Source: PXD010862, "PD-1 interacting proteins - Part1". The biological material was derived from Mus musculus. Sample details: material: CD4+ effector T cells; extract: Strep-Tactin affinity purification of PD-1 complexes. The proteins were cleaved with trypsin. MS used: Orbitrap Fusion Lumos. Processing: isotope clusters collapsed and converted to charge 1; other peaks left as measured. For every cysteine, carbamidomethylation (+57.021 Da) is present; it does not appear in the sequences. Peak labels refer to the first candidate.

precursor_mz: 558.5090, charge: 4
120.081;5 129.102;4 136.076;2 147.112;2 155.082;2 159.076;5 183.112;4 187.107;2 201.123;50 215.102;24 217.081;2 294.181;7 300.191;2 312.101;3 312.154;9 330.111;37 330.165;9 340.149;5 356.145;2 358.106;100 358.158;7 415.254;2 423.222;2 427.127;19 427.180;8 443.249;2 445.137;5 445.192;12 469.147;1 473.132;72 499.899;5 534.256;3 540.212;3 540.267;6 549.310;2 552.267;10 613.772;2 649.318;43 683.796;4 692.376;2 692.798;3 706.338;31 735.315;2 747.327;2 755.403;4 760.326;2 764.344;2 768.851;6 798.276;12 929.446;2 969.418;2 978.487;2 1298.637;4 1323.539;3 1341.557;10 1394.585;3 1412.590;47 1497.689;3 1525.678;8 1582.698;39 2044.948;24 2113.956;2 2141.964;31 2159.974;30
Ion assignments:
- y1, 147.11
- y2, 294.18
- y3, 423.22
- y4, 552.27
- y5, 649.32
- y6, 706.34
- y19, 2159.97
- b2, 159.08
- b12, 1341.56
- b13, 1412.59
- b14, 1525.68
- b15, 1582.70
- b18++, 969.42
- y1-H2O, 129.10
- y4-H2O, 534.26
- y19-H2O, 2141.96
- b12-H2O, 1323.54
- b13-H2O, 1394.59
- a14, 1497.69
- int PEE, 356.15
- immonium F, 120.08
Peptide: ASFNHFDK(fo)DHGGALGPEEFK 75%; alternatively other 25%
Observed mass: 2230.007 Da